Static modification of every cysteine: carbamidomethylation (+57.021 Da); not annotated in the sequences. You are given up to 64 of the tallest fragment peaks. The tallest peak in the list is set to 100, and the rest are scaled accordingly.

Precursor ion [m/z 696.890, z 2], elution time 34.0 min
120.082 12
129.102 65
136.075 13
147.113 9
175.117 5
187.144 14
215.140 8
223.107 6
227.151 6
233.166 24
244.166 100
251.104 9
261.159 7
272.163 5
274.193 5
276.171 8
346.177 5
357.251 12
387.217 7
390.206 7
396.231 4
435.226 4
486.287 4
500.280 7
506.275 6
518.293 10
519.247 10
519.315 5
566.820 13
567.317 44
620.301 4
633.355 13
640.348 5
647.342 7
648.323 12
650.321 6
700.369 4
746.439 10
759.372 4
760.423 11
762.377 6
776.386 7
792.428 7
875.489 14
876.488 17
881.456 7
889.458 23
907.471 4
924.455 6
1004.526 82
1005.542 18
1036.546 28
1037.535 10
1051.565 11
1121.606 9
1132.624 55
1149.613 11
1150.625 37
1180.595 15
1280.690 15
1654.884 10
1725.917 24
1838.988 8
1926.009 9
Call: LFKEEIFEIPK
Assignment confidence: near certain
Mods: none; Molecular formula: C68H105N13O18; Bond coverage: 10 of 10; Protein: MLP-like protein 329 (E5676_scaffold157G00360, A0A5D3C4K5); Residues: 23-33; Precursor neutral mass: 1391.765 Da; Residues whose order the peaks leave open: none
Identified fragments:
mz,ion
244.17,y2
1004.53,y8
129.10,y1-H2O
1132.62,y9
1036.55,b8
233.17,a2
875.49,y7
566.82,y9^2+
633.36,y5
357.25,y3
120.08,immonium F
760.42,b6
1149.61,b9
746.44,y6
518.29,b4
519.25,int. EEIF
147.11,y1
276.17,int. FK
647.34,b5
500.28,b4-H2O
261.16,b2
640.35,y10^2+
486.29,y4

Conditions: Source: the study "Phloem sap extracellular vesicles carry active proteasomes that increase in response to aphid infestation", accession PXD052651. The biological source of the sample is Cucumis melo var. momordica. Sample details: material: phloem sap extracellular vesicles. Peptides were produced with trypsin as the protease. Instrument = TripleTOF 5600.